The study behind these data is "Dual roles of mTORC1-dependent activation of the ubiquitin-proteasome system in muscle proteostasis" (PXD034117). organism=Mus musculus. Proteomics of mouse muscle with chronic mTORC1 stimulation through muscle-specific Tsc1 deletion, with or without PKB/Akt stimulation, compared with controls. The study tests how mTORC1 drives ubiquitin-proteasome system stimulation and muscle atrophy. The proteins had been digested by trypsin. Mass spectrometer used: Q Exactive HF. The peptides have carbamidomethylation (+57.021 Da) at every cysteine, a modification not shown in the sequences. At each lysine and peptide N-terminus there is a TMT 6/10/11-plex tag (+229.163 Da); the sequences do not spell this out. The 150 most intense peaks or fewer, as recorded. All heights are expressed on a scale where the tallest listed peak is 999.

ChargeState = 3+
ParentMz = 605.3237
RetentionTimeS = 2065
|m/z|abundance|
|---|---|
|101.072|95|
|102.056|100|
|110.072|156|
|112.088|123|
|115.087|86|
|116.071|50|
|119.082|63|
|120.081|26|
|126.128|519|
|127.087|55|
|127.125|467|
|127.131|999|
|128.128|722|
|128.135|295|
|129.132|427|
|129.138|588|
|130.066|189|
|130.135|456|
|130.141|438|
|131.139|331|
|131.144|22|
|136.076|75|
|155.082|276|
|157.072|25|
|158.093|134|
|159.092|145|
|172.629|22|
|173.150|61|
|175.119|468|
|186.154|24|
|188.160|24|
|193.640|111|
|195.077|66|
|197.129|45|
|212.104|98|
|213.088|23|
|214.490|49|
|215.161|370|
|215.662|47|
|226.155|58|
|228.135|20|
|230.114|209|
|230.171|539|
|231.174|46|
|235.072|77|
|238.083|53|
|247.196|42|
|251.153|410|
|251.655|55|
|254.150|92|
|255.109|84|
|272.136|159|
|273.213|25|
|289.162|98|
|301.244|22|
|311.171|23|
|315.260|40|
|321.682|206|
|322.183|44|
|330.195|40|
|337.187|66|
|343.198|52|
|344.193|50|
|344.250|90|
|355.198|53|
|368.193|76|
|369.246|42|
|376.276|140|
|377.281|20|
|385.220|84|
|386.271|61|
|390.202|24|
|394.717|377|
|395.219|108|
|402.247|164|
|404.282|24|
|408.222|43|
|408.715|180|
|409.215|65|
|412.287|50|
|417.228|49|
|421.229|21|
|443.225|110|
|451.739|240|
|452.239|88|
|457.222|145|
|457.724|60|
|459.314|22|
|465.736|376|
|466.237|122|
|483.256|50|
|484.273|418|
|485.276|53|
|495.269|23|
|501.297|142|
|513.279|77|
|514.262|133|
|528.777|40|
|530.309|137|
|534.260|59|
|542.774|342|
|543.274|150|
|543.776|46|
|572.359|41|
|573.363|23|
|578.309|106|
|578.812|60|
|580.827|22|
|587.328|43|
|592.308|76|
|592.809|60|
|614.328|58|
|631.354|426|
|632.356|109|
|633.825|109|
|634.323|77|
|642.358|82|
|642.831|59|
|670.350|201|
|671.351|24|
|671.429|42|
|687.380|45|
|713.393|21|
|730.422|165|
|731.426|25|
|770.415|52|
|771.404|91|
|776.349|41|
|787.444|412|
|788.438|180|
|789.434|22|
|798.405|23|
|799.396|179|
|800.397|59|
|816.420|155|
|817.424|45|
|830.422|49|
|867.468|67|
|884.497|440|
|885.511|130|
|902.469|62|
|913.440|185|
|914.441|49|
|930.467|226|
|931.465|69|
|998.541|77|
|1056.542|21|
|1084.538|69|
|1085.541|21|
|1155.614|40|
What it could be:
  RDWENPGVTQLNR | 0.99
Mass error: +3.2 ppm | Matched intensity: 77% | Bonds covered: 12 of 12 | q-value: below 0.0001 | Protein match: Beta-galactosidase (lacZ, P00722) | Taxon: Escherichia coli
Assigned peaks:
101.072  Q immonium
102.056  E immonium
112.088  R-NH3 immonium
126.128  tag reporter
127.087  internal PG-CO
127.125  tag reporter
127.131  tag reporter
128.128  tag reporter
128.135  tag reporter
129.132  tag reporter
129.138  tag reporter
130.135  tag reporter
130.141  tag reporter
131.139  tag reporter
131.144  tag reporter
155.082  internal PG
158.093  y1-NH3
159.092  W immonium
175.119  y1
193.640  b1++
212.104  internal NP
228.135  internal LN
230.114  internal TQ
230.171  intact tag
231.174  intact tag 13C
251.153  b2++
251.655  b2++ 13C
254.150  internal PGV
272.136  y2-NH3
289.162  y2
343.198  internal TQL
344.193  b3++
355.198  internal PGVT
368.193  internal NPGV
385.220  y3-NH3
386.271  b1
402.247  y3
408.715  b4++
409.215  b4++ 13C
457.222  b5-NH3++
457.724  b5-NH3++ 13C
465.736  b5++
466.237  b5++ 13C
483.256  internal PGVTQ
484.273  b2-NH3
485.276  b2-NH3 13C
501.297  b2
513.279  y4-NH3
514.262  b6++
530.309  y4
534.260  b7-NH3++
542.774  b7++
543.274  b7++ 13C
543.776  b7++ 13C2
592.308  b8++
592.809  b8++ 13C
614.328  y5-NH3
631.354  y5
632.356  y5 13C
633.825  b9-H2O++
634.323  b9-H2O++ 13C
642.831  b9++
670.350  b3-NH3
671.351  b3-NH3 13C
687.380  b3
713.393  y6-NH3
730.422  y6
731.426  y6 13C
770.415  y7-NH3
787.444  y7
798.405  b4-H2O
799.396  b4-NH3
800.397  b4-NH3 13C
816.420  b4
817.424  b4 13C
867.468  y8-NH3
884.497  y8
902.469  a5
913.440  b5-NH3
914.441  b5-NH3 13C
930.467  b5
931.465  b5 13C
998.541  y9
1056.542  a7
1084.538  b7
1085.541  b7 13C